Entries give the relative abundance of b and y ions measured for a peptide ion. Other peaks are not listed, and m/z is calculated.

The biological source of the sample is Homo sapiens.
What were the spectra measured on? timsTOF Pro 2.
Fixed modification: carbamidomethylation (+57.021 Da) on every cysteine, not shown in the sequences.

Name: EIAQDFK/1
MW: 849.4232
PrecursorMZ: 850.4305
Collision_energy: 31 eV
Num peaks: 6
294.18 100 y2
409.21 6 y3
537.27 53 y4
557.26 61 b5
608.30 5 y5
704.33 33 b6

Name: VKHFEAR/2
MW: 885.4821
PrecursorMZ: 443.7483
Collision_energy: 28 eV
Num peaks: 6
246.16 40 y2
375.20 23 y3
512.30 30 b4
522.27 65 y4
659.33 100 y5
787.42 19 y6

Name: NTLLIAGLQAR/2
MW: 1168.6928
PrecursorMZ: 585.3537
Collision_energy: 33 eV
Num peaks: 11
216.10 32 b2
329.18 37 b3
374.21 27 y3
442.27 30 b4
487.30 35 y4
544.32 25 y5
615.36 44 y6
683.41 6 b7
728.44 100 y7
841.53 33 y8
954.61 24 y9

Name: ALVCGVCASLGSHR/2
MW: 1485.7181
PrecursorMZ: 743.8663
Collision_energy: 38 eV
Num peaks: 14
444.23 41 b4
456.23 30 y4
501.25 53 b5
569.32 44 y5
600.32 45 b6
656.35 36 y6
727.38 32 y7
760.35 28 b7
887.42 14 y8
986.48 42 y9
1031.50 24 b10
1043.51 100 y10
1203.54 32 y11
1302.60 32 y12

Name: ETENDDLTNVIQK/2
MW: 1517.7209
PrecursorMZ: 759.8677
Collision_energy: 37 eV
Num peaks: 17
275.17 76 y2
360.14 61 b3
388.26 56 y3
474.18 32 b4
487.32 42 y4
589.21 87 b5
601.37 91 y5
702.41 82 y6
704.24 64 b6
815.50 88 y7
817.32 31 b7
930.53 80 y8
1045.55 37 y9
1131.48 41 b10
1159.60 32 y10
1288.64 100 y11
1372.62 59 b12

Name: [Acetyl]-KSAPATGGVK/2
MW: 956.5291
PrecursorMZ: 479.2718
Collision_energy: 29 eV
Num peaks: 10
258.14 24 b2
303.20 10 y3
329.18 32 b3
360.22 14 y4
461.27 36 y5
532.31 15 y6
629.36 94 y7
700.40 92 y8
712.36 17 b8
787.43 100 y9

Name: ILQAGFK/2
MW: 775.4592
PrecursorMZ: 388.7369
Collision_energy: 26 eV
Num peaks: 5
294.18 46 y2
351.20 40 y3
422.24 71 y4
550.30 45 y5
663.38 100 y6

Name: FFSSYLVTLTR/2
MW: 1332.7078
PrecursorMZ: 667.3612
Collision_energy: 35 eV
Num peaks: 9
276.17 100 y2
295.14 47 b2
490.30 54 y4
589.37 95 y5
632.27 48 b5
702.45 48 y6
865.51 76 y7
952.55 55 y8
1039.58 63 y9

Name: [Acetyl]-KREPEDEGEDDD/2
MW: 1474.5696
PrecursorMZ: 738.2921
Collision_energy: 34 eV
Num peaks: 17
249.07 58 y2
364.10 19 y3
456.26 58 b3
493.14 35 y4
550.16 100 y5
553.31 18 b4
679.21 31 y6
682.35 34 b5
794.23 28 y7
797.38 36 b6
926.42 23 b7
983.44 47 b8
1020.33 44 y9
1112.49 34 b9
1149.37 13 y10
1227.51 13 b10
1342.54 19 b11